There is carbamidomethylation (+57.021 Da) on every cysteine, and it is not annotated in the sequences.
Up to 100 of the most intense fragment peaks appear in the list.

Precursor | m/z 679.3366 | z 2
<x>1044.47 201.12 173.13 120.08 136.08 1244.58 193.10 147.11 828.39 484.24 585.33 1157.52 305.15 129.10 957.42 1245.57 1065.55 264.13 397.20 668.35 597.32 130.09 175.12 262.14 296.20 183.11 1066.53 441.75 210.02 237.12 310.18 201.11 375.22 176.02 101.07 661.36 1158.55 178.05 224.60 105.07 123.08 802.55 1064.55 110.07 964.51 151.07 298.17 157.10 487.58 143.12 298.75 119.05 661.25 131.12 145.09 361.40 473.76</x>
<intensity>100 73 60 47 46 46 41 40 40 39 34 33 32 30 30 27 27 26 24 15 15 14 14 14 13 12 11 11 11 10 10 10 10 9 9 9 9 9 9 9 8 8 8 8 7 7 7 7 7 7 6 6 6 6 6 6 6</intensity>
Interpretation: ISLSECALSSYK
Confidence in the match: 99%
Chemical formula: C58H96N14O21S; Calculated monoisotopic mass: 1356.6595 Da; Precursor mass error: -0.6 ppm; Matched intensity: 56%; Precursor neutral mass: 1356.659 Da; Order not shown by the fragments: none
Explained peaks: 129.10 [y1-H2O]; 130.09 [y1-NH3]; 136.08 [immonium Y]; 147.11 [y1]; 173.13 [a2]; 183.11 [b2-H2O]; 201.12 [b2]; 296.20 [b3-H2O]; 310.18 [y2]; 397.20 [y3]; 484.24 [y4]; 597.32 [y5]; 668.35 [y6]; 828.39 [y7]; 957.42 [y8]; 1044.47 [y9]; 1157.52 [y10]; 1244.58 [y11]

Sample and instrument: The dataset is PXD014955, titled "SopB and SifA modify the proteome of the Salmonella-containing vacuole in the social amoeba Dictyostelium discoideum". Species in the dataset: Dictyostelium discoideum and Salmonella enterica subsp. enterica serovar Typhimurium str. 14028S. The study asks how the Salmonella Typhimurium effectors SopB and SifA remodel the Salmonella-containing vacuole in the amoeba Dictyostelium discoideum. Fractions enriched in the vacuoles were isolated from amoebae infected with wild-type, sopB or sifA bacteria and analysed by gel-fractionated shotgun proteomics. The sample: fraction: gel slice 1. The digest was prepared with trypsin. The instrument in this experiment was Q Exactive; ions were fragmented by HCD.